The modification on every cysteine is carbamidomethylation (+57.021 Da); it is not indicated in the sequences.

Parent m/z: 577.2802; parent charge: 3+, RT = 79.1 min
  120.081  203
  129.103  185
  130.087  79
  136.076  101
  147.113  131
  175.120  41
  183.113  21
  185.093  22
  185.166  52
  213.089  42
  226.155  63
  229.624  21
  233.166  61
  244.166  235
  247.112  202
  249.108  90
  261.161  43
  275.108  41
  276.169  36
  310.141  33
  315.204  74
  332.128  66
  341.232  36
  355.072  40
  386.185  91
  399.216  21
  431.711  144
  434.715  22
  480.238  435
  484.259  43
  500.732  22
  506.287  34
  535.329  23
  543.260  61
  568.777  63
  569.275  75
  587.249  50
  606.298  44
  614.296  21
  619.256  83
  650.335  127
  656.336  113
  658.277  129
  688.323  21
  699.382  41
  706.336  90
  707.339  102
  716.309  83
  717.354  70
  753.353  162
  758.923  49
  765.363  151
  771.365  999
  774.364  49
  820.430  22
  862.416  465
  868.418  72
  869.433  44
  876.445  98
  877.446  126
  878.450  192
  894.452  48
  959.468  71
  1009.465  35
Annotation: {"y1": 147.113, "y2": 244.166, "y3": 315.204, "y6": 650.335, "y7": 765.363, "y8": 862.416, "y8++": 431.711, "y9": 959.468, "y9++": 480.238, "b3": 341.232, "b6": 656.336, "b7": 771.365, "b7++": 386.185, "b8": 868.418, "b8++": 434.715, "y1-H2O": 129.103, "y1-NH3": 130.087, "y2-H2O": 226.155, "b7-H2O": 753.353, "int DP-CO": 185.093, "int DP": 213.089, "int DPP": 310.141, "int PDGFMA": 619.256, "Imm-F": 120.081}
Best candidate: LAREGEDPPDGFMAPK
Estimated confidence: confident
PTMs: none
Calculated mass: 1728.8141 Da
Matched intensity: 62%
Backbone bonds with an ion: 9 of 15
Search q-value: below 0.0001
Residues whose order the peaks leave open: L1-R3, E4-E6, G11-M13

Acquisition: Sample organism: Mus musculus. Conditions of this sample: material: primary hepatocytes; genotype: liver-specific Cluh knockout. Proteins were proteolysed with trypsin. Instrument used: Q Exactive. Fragmentation used: HCD.